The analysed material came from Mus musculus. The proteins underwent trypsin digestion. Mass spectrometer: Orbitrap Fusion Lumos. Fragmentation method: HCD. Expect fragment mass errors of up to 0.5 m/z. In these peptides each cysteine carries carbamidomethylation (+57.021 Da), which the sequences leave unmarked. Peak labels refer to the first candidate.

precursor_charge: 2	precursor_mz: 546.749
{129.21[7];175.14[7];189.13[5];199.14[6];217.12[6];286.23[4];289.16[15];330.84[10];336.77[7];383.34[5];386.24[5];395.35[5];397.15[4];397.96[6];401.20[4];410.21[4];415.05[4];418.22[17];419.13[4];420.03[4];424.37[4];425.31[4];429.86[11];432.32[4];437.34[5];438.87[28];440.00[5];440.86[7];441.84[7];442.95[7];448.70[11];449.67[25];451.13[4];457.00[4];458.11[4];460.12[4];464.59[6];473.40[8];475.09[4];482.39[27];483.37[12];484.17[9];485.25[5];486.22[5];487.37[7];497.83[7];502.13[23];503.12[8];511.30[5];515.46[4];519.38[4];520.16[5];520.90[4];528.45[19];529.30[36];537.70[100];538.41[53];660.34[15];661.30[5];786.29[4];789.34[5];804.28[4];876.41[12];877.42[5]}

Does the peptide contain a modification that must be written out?
None.

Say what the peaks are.
ion	m/z
y1+	175.14
a2+	189.13
b2-H2O+	199.14
b2+	217.12
y2+	289.16
y5++	330.84
y3-NH3+	401.20
b4-H2O+	415.05
y3+	418.22
y3+ M+1	419.13
y7-H2O++	429.86
y7++	438.87
y8++	482.39
y4-NH3+ or b5-H2O+	529.30
precursor-H2O++	537.70
y5+	660.34
y5+ M+1	661.30
b7-H2O+	786.29
y6+	789.34
b7+	804.28
y7+	876.41
y7+ M+1	877.42

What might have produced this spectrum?
ESSENKENR
Confidence: 99%